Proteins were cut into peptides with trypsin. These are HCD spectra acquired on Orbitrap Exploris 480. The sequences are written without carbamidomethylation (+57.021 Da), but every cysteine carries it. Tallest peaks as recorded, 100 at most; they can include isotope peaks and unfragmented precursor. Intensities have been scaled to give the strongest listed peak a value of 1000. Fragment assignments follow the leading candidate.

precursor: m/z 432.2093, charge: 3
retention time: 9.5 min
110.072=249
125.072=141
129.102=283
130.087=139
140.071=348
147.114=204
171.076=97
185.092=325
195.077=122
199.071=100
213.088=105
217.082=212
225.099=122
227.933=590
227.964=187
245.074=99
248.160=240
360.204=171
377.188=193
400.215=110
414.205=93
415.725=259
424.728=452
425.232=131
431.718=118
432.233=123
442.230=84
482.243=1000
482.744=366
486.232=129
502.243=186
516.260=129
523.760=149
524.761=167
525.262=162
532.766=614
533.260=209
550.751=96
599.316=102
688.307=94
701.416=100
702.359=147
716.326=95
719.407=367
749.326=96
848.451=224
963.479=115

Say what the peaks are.
m/z 482.24: y8^2+
m/z 532.77: y9^2+
m/z 424.73: y7^2+
m/z 719.41: y6
m/z 482.74: y8^2+ 13C
m/z 129.10: y1-18
m/z 415.73: y7-18^2+
m/z 248.16: y2
m/z 848.45: y7
m/z 217.08: internal-TD
m/z 147.11: y1
m/z 360.20: y6^2+
m/z 523.76: y9-18^2+
m/z 130.09: y1-17
m/z 425.23: y7^2+ 13C
m/z 963.48: y8
m/z 213.09: b2-18
m/z 199.07: internal-TD-18

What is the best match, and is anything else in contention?
ETTDESVRETK
Confidence: 99%

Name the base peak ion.
Ion y8^2+ is the peak at m/z 482.243: the last 8 residues (DESVRETK), charge 2+.

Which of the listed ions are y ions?
y1, y2, y6, y7, y8 and y9.

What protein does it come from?
Guanine deaminase (Gda, A0AAX6NWD1, Heterocephalus glaber), residues 258 to 268; number of other genes with the same peptide: 1.